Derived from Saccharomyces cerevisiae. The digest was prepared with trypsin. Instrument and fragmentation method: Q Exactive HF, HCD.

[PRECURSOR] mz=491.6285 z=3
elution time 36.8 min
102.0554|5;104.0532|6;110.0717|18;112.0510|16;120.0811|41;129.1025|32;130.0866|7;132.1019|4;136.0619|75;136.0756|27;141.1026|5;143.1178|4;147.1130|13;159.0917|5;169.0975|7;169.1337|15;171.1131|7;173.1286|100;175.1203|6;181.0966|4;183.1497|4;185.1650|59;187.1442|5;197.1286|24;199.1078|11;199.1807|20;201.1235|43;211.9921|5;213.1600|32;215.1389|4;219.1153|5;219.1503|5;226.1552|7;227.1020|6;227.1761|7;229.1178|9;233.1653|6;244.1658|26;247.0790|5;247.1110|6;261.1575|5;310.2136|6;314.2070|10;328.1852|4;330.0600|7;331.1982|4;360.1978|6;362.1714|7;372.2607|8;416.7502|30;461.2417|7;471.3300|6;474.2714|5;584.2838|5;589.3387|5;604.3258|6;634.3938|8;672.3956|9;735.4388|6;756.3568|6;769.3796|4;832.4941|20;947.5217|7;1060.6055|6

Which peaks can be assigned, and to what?
147.1130: y1, 244.1658: y2, 372.2607: y3, 471.3300: y4, 634.3938: y5, 735.4388: y6, 832.4941: y7, 416.7502: y7++, 947.5217: y8, 1060.6055: y9, 201.1235: b2, 314.2070: b3, 129.1025: y1-H2O, 130.0866: y1-NH3, 226.1552: y2-H2O, 173.1286: a2, 328.1852: internal VLD, 362.1714: internal PTY, 461.2417: internal PTYV, 589.3387: internal PTYVK, 136.0756: Y immonium

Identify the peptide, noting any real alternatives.
SLLVLDPTYVKPK (confident)